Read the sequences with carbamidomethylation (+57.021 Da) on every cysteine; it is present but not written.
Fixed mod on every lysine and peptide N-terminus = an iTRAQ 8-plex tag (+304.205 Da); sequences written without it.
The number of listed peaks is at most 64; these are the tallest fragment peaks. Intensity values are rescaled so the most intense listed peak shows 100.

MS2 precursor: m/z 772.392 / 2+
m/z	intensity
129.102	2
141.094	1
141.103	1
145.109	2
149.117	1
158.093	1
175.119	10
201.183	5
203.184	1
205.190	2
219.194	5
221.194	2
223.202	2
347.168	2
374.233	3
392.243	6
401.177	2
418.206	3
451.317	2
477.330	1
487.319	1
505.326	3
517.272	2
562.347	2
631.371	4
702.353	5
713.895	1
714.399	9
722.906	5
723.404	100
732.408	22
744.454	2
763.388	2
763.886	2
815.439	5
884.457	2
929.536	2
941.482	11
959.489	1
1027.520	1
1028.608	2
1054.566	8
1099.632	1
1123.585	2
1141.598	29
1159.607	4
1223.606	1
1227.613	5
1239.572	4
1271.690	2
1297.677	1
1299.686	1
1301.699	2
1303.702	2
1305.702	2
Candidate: SIGS[+79.9663]IGQVAGDR, confident, 99%
Mods: phosphorylation on S4; Molecular formula: C54[13C]7H107N19[15N]O24P; Calculated monoisotopic mass: 1542.7710 Da; Intensity explained: 60%; Bonds covered: 9 of 11; Neutral mass: 1542.769 Da
Peak assignments:
158.093 → y1-NH3
175.119 → y1
347.168 → y3
392.243 → b1
401.177 → y4-NH3
418.206 → y4
477.330 → a2
487.319 → b2-H2O
505.326 → b2
517.272 → y5
562.347 → b3
631.371 → b4-H3PO4
702.353 → y7
723.404 → p-H3PO4^2
744.454 → b5-H3PO4
763.388 → p-H2O^2
763.886 → p-NH3^2
815.439 → y8
884.457 → y9-H3PO4
929.536 → b7-H3PO4
941.482 → y10-H3PO4
1027.520 → b7
1028.608 → b8-H3PO4
1054.566 → y11-H3PO4
1099.632 → b9-H3PO4
1271.690 → b11-H3PO4

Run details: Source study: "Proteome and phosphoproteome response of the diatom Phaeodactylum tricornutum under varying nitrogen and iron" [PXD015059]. Sample from Phaeodactylum tricornutum. Sample details: material: cells; fraction: fraction 2. Data were collected on LTQ Orbitrap Velos.